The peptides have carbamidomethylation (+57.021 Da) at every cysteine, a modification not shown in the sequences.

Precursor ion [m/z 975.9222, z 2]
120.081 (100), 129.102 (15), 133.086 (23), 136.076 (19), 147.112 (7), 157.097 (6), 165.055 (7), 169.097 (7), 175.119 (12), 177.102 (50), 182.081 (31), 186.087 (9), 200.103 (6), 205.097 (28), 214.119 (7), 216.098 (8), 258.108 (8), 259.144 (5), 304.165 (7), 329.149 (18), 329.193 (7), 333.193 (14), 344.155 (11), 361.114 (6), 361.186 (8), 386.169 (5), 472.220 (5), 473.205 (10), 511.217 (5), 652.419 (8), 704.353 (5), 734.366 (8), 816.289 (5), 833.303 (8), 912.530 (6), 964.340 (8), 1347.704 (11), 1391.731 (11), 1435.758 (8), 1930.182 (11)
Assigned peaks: 120.081 (imm. F); 129.102 (GV-CO internal); 136.076 (imm. Y); 157.097 (GV internal); 177.102 (FG-CO internal); 182.081 (y1); 186.087 (GQ internal); 200.103 (AQ internal); 205.097 (FG internal); 214.119 (GVG internal); 216.098 (b3); 258.108 (QE internal); 304.165 (FGV internal); 329.149 (y2); 344.155 (b4); 361.114 (MND internal); 361.186 (FGVG internal); 386.169 (y3); 473.205 (b5); 816.289 (b8-NH3); 833.303 (b8); 964.340 (b9)
First choice: SGAQEMNDMIGQFGVGFY
Conf.: high, 90%
Lower-ranked matches: n/a
Chemical formula: C85H123N21O28S2 | Mass error: +0.5 ppm | Share of listed intensity explained: 70% | Cleavages seen: 8 of 17 | Neutral mass: 1949.830 Da | Termini: one end was not made by the enzyme | Stretches of unproven order: S1-A3, M6-D8, I10-V15

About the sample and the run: The study's record names Spodoptera frugiperda and Trichoplusia ni. Recorded for this sample: strain: Sf21; material: cells; extract: tryptic peptides, high pH reversed-phase prefractionated; method: MaxQuant Andromeda peak list, HCD FTMS. The peptides result from digestion with trypsin. Processing: isotope clusters collapsed and converted to charge 1; other peaks left as measured.